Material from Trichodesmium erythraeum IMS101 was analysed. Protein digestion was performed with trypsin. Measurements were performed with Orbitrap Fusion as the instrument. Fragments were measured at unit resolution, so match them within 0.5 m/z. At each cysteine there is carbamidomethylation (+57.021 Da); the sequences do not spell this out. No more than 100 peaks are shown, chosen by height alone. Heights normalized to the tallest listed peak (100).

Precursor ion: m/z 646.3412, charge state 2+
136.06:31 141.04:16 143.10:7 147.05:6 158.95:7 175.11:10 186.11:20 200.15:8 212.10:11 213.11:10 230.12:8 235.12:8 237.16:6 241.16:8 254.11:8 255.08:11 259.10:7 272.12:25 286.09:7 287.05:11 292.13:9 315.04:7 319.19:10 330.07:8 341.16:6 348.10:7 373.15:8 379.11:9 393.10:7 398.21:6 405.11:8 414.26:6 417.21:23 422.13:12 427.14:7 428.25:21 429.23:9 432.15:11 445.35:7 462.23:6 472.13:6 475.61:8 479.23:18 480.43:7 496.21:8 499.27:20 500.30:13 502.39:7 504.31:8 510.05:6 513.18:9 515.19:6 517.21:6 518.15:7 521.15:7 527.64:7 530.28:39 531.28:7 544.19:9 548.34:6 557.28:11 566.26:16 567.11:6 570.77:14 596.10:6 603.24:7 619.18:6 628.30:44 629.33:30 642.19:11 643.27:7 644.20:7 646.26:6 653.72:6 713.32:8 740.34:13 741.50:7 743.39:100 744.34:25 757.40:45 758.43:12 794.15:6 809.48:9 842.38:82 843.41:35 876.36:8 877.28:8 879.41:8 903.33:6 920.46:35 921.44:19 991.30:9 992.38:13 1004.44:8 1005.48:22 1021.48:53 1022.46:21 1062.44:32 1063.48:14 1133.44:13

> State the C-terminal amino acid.
R, that is, arginine.

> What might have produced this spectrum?
AAQTYQVLNQR [99%]

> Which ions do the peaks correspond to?
immonium Y (136.06), b2 (143.10), y1 (175.11), b3-NH3 (254.11), y2-NH3 (286.09), y6^2 (379.11), y3 (417.21), b5-H2O (517.21), b5-NH3 (518.15), y4 (530.28), y4 isotope (531.28), y5 (629.33), y6-NH3 (740.34), y6-NH3 isotope (741.50), y6 (757.40), y6 isotope (758.43), y7 (920.46), y7 isotope (921.44), y8-NH3 (1004.44), y8 (1021.48), y8 isotope (1022.46)

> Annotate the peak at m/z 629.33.
Peak at m/z 629.33, assigned y5: the last 5 residues (VLNQR), charge 1+.

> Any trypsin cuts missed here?
None present.

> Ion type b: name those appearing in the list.
b2.